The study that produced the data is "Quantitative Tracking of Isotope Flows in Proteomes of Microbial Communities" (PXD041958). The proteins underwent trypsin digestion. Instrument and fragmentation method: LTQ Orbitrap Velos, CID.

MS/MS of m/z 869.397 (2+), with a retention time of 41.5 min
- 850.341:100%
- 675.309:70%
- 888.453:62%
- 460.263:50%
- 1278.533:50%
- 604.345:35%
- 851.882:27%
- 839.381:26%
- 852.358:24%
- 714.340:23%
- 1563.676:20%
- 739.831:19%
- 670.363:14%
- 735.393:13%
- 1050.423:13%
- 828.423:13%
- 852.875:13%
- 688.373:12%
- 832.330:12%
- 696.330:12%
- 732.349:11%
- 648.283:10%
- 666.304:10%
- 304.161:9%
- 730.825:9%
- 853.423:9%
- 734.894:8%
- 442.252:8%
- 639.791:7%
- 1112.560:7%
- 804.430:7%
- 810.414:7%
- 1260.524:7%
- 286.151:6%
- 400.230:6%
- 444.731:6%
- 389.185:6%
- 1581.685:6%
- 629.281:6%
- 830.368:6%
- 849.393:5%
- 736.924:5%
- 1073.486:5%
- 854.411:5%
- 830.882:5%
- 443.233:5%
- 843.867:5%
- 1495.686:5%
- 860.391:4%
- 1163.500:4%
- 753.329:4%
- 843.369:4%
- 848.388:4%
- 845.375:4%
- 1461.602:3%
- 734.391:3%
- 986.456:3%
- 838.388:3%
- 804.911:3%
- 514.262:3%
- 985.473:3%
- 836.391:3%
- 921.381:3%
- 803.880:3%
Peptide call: MKQ[+0.9840]AGMSDAEIDRER
Match probability: 99%
Lower-ranked matches: none close
Molecular formula: C68H116N22O27S2
Calculated mass: 1736.7822 Da
Share of listed intensity explained: 63%
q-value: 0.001
Residues whose order the peaks leave open: G5-M6, S7-D8
Peak assignments: 286.15 is y2-H2O; 304.16 is y2; 389.19 is b3; 442.25 is y3-H2O; 443.23 is y3-NH3; 444.73 is y7^2+; 460.26 is y3; 514.26 is int. EIDR; 639.79 is y11^2+; 648.28 is b6; 666.30 is y12-H2O^2+; 670.36 is y5-H2O; 675.31 is y12^2+; 688.37 is y5; 730.83 is y13-H2O^2+; 739.83 is y13^2+; 803.88 is y14^2+; 832.33 is b8-H2O; 850.34 is b8; 860.39 is p-H2O^2+; 888.45 is y7; 921.38 is b9; 985.47 is y8-H2O; 986.46 is y8-NH3; 1050.42 is b10; 1073.49 is y9-NH3; 1163.50 is b11; 1260.52 is b12-H2O; 1278.53 is b12; 1563.68 is b14